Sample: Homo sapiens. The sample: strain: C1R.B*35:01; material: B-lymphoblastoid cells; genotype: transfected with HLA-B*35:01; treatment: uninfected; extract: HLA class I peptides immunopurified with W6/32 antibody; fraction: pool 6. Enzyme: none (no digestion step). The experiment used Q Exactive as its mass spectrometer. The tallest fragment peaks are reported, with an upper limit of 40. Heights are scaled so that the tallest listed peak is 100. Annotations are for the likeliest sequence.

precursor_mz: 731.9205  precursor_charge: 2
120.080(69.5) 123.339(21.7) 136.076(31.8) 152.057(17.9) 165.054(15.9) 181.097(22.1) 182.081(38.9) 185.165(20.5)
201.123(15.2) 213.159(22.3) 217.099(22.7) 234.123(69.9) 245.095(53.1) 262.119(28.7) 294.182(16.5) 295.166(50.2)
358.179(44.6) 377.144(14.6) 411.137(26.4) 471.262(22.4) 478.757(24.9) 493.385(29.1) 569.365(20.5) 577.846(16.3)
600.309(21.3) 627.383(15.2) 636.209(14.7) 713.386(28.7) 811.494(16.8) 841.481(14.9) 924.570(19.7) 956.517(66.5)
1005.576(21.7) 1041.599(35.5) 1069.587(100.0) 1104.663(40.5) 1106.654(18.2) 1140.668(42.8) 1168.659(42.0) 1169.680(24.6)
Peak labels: 182.081 y1, 295.166 y2, 245.095 b2, 358.179 b3, 471.262 b4, 600.309 b5, 713.386 b6, 841.481 b7, 956.517 b8, 478.757 b8++, 1069.587 b9, 1168.659 b10, 181.097 b2-CH4SO, 294.182 b3-CH4SO, 1104.663 b10-CH4SO, 217.099 a2, 1041.599 a9, 1140.668 a10, 185.165 IV-CO internal, 213.159 IV internal, 136.076 immonium Y
Peptide: M[Oxidation]PLLELKDIVLY [0.98]
Chemical formula: C69H115N13O19S
Theoretical neutral mass: 1461.8153 Da
Error: +7.6 ppm
Matched intensity: 62%
Protein: Activating signal cointegrator 1 complex subunit 2 (ASCC2, Q9H1I8)
Protein positions: 237-248